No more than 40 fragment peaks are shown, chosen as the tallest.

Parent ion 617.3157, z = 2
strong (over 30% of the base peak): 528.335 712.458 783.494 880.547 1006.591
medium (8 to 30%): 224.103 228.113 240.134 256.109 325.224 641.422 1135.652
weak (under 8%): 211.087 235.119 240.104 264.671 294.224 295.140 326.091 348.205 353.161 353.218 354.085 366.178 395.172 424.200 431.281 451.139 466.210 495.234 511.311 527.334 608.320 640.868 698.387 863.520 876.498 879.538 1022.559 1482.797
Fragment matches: int PH = 235.119 | int PAA = 240.134 | b2-H3PO4 = 256.109 | y2 = 294.224 | a2 = 326.091 | int IPH = 348.205 | b3-H3PO4 = 353.161 | int PAAI = 353.218 | b2 = 354.085 | b4-H3PO4 = 424.200 | y3 = 431.281 | b3 = 451.139 | b5-H3PO4 = 495.234 | y4-NH3 = 511.311 | y4 = 528.335 | y5 = 641.422 | y6 = 712.458 | y7 = 783.494 | y8-NH3 = 863.520 | y8 = 880.547
Potential peptides:
1. S[Phospho]WPAAIPHLR[Label:13C(6)] (confidence 0.99)
PTMs: phosphorylation on S1 and a heavy SILAC label on R10 | Precursor mass error: +0.5 ppm | Bond coverage: 7 of 9 | Source protein: Metal-response element-binding transcription factor 2 (MTF2, Q9Y483) | Neutral mass: 1232.617 Da | Order not fixed by the main ion series: S1-W2, L9-R10

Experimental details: In terms of species, the sample is from Homo sapiens. Proteolysis was carried out with trypsin. The mass spectrometer used for acquisition was Q Exactive HF-X. The software merged each recognised isotope cluster into one peak at charge 1.